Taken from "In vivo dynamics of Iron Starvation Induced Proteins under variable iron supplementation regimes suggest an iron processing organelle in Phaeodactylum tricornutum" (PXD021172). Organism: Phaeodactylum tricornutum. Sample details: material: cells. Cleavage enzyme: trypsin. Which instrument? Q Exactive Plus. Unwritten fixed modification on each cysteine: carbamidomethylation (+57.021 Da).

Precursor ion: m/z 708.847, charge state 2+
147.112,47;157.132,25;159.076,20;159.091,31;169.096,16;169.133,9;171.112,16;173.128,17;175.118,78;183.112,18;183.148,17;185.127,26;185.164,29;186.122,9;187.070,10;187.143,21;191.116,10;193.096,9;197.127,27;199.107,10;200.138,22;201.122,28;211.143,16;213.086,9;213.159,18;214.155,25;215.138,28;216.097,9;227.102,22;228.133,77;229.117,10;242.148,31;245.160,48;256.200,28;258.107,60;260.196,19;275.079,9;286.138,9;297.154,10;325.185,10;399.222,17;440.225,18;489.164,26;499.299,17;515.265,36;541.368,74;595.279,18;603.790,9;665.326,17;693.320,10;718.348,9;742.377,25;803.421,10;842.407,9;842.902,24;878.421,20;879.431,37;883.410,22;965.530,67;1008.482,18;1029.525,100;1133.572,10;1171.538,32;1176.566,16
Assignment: GGLCPEM[+15.9949]DPLALK
Match probability: 99%
Calculated monoisotopic mass: 1415.6789 Da
Cleavages seen: 6 of 12
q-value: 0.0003
Precursor neutral mass: 1415.679 Da
Order not shown by the fragments: G1-L3, P5-E6, M7-D8, P9-A11
Annotated peaks: [(147.11, "y1"), (200.14, "a3"), (228.13, "b3"), (260.20, "y2"), (489.16, "PEM[+15.9949]D internal"), (515.27, "y9++"), (541.37, "y5"), (595.28, "y10++"), (803.42, "y7"), (965.53, "y9-CH4SO"), (1029.53, "y9"), (1171.54, "y10-H2O")]